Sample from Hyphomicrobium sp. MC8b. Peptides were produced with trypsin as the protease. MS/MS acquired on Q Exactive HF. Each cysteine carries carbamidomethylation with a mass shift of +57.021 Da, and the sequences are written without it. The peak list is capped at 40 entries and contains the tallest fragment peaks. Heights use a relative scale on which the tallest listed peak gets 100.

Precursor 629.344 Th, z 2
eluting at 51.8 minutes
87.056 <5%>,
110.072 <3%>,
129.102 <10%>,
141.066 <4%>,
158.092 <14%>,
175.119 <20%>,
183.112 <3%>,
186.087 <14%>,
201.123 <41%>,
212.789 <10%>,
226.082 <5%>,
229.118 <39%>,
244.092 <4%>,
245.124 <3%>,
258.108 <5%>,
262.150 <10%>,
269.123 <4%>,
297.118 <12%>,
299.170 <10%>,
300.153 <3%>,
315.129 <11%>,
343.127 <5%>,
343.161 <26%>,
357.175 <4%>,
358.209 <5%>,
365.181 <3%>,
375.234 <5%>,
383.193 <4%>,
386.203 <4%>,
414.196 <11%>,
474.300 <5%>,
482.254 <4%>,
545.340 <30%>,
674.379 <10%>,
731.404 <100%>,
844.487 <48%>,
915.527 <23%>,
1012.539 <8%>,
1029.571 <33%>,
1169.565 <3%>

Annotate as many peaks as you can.
175.12	y1
262.15	y2
375.23	y3
474.30	y4
545.34	y5
674.38	y6
731.40	y7
844.49	y8
915.53	y9
1029.57	y10
229.12	b2
343.16	b3
414.20	b4
158.09	y1-NH3
245.12	y2-NH3
358.21	y3-NH3
1012.54	y10-NH3
201.12	a2
386.20	a4
186.09	int. NA
226.08	int. EN-H2O
244.09	int. EN
258.11	int. GEA
297.12	int. ENA-H2O
299.17	int. NAL
300.15	int. LGE
315.13	int. ENA
357.18	int. GEAV
87.06	immonium N

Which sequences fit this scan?
VENALGEAVLSR
Reliability: 0.99